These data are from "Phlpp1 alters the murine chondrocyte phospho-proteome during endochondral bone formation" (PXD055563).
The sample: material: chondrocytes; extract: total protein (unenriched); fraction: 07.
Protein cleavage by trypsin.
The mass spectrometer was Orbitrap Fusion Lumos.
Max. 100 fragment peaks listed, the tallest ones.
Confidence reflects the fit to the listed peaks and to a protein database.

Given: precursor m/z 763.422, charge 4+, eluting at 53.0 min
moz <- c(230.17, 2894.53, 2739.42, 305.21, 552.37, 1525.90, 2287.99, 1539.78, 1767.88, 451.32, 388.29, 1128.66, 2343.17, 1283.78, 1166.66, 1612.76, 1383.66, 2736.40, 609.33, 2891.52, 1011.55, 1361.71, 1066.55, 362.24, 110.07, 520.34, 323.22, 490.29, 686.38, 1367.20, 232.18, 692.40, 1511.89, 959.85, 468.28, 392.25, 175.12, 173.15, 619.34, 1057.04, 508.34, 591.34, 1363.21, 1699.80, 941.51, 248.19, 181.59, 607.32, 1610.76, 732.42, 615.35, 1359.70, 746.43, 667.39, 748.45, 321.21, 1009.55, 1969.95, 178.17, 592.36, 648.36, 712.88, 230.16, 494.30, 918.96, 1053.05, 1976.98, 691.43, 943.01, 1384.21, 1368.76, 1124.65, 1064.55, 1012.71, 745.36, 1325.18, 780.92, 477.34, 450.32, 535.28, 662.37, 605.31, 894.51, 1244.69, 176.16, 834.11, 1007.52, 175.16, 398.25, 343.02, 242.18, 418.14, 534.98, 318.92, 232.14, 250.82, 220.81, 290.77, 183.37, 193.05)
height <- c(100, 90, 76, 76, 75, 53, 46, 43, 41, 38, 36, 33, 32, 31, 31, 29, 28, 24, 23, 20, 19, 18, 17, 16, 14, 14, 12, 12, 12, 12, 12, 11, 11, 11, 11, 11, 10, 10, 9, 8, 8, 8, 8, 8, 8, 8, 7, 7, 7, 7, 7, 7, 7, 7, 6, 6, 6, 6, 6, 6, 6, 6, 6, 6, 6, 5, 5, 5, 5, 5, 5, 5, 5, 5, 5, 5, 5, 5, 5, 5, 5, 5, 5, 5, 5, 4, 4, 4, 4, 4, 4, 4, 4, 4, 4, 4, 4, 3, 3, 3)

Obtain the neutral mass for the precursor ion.
The calculation (m/z − 1.00728) × 4 returns 3049.659 Da.

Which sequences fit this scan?
(+304.21)-GQEK(+304.21)DEEDLDSK(+304.21)PDTK(+304.21)
P(correct): 99%

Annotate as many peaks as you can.
305.21 cleaved tag; 552.37 y2; 1539.78 b8; 1767.88 b10; 451.32 y1; 1283.78 y6; 1166.66 b5; 362.24 b1; 490.29 b2; 1511.89 y8; 619.34 b3; 591.34 a3; 732.42 internal-DSK(+304.21)P; 746.43 y4-H2O; 667.39 y3; 748.45 internal-LDSK(+304.21); 648.36 b6(2+); 712.88 b7(2+); 918.96 b11-H2O(2+); 943.01 y11(2+)

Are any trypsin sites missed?
1 left uncut: after K4.

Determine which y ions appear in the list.
y1, y2, y3, y6, y8 and y11.

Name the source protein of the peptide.
Midasin (Mdn1, A2ANY6), residues 4702 to 4717.